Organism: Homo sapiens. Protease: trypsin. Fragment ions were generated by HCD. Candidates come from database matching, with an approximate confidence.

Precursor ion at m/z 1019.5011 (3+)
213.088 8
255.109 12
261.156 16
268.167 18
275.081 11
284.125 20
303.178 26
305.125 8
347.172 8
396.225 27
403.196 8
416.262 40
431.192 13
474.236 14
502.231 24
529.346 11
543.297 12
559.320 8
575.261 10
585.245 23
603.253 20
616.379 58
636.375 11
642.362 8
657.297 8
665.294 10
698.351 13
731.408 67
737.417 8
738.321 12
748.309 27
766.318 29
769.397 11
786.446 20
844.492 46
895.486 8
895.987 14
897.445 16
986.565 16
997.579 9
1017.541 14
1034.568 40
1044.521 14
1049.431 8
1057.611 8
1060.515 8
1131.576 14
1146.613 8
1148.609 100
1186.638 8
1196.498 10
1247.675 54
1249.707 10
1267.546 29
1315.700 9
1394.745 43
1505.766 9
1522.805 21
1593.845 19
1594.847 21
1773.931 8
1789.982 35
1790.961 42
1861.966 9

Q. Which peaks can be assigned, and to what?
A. y2 +QR (303.178), y3 +I (416.262), y4 +I (529.346), y5 +S (616.379), y6 +D (731.408), y7 +I (844.492), y8 +W[Trp->Kynurenin] (1034.568), y9 +N (1148.609), y10 +V (1247.675), y11 +F (1394.745), y12 +Q (1522.805), y13 +A (1593.845), y15(2+) +PV (895.486), b3 +GGC[Carbamidomethyl] (275.081), b7 (603.253), b8 +Y (766.318), b11 +PDA (1049.431), b12 +F (1196.498), b13 +A (1267.546), y8-NH3 (1017.541), y9-NH3 (1131.576), y12-NH3 (1505.766), b7-H2O (585.245), b8-H2O (748.309), a7 (575.261), a8 (738.321), int PD (213.088), int APV (268.167), int PDA (284.125), int NW[Trp->Kynurenin] (305.125), int AQF (347.172), int PVAQ (396.225), int PDAF (431.192), int PDAFA (502.231), int PVAQF (543.297), int PVAQFV (642.362), y15(2+) 13C (895.987), y13 13C (1594.847)

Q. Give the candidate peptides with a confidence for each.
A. GGC[Carbamidomethyl]ASGLYPDAFAPVAQFVNW[Trp->Kynurenin]IDSIIQR (good, 90%)

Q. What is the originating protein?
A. Neutrophil elastase (ELANE, P08246), residues 221 to 248.

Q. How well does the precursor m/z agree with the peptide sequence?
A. -1.5 ppm, based on a calculated m/z of 1019.5027.

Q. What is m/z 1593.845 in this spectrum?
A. The signal at m/z 1593.845 is annotated y13: the last 13 residues (AQFVNWIDSIIQR), charge 1+.